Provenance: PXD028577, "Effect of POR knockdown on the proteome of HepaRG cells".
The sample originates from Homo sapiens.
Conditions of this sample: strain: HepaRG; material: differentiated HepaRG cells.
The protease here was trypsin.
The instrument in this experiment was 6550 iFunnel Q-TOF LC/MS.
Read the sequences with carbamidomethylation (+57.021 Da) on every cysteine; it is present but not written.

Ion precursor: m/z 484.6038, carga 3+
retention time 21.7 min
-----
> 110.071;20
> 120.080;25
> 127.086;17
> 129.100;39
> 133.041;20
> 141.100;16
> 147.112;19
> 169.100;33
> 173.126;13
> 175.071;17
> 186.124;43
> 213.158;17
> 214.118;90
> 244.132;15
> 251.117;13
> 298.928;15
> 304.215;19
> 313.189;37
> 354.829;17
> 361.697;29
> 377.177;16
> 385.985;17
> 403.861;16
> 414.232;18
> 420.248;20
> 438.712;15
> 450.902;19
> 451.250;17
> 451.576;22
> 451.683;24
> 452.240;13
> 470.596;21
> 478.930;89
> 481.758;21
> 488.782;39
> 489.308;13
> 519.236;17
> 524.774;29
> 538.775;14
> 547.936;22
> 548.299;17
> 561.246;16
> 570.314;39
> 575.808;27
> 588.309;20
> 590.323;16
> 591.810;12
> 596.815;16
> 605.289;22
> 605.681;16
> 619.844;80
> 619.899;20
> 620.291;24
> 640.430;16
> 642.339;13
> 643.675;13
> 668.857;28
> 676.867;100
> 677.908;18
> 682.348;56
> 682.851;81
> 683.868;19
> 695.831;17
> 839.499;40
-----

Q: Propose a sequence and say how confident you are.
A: VNVYHHLVETLK [confident]

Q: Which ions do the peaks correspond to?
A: 110.071 (imm. H); 129.100 (y1-H2O); 147.112 (y1); 186.124 (a2); 214.118 (b2); 313.189 (b3); 420.248 (y7^2+); 478.930 (prec-NH3^3+); 481.758 (b8^2+); 488.782 (y8^2+); 570.314 (y9^2+); 596.815 (b10^2+); 619.844 (y10^2+); 676.867 (y11^2+); 839.499 (y7)